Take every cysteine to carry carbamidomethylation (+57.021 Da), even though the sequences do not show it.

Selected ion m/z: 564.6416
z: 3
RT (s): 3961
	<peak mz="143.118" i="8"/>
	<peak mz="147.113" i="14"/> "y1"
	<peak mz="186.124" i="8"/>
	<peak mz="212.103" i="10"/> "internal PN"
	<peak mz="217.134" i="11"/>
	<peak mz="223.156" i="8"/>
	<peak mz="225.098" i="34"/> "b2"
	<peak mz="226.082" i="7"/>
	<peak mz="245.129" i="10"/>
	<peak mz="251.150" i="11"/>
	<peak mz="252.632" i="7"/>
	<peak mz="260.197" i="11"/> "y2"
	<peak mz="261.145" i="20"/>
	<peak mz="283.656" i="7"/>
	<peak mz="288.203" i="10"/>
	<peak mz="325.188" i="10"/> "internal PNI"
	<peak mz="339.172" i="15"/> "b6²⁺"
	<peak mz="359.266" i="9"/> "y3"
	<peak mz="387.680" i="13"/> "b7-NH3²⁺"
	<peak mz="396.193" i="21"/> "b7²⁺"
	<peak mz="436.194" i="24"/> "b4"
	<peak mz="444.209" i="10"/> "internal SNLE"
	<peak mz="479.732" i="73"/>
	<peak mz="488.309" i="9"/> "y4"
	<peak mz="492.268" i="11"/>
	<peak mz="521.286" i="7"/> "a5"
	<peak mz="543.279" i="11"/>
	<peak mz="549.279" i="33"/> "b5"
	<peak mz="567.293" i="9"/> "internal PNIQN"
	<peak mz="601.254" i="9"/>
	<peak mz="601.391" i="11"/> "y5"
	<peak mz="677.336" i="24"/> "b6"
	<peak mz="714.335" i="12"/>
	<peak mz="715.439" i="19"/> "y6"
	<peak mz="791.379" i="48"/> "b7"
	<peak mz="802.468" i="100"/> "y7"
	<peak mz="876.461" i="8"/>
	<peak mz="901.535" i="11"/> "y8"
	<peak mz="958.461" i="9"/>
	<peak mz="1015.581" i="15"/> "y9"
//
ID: SHPNIQNVSNLEVIK
Conf.: 0.99
Modifications: none
Intensity explained: 66%
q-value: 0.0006
From protein: Plectin/eS10 N-terminal domain-containing protein (WBGene00304689, A0A8R1V2J4)
Protein positions: 39-53
Taxon: Pristionchus pacificus
Measured neutral mass: 1690.903 Da
Order not shown by the fragments: S1-H2, P3-N4

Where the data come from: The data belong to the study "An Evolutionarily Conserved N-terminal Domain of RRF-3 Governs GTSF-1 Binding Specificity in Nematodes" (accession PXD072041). Species listed for the study: Caenorhabditis briggsae and Pristionchus pacificus. Gravid adult lysate immunoprecipitation; short SDS-PAGE run, in-gel trypsin digestion, StageTip desalting; nano-LC C18 94 min gradient on Q Exactive Plus, top 10 data-dependent acquisition, label-free quantification with MaxQuant. Conditions of this sample: material: whole animals (gravid adults); genotype: wild type; treatment: IgG control (rabbit IgG); time: adult; extract: immunoprecipitation. Protein cleavage by trypsin. Acquired on Q Exactive Plus with HCD.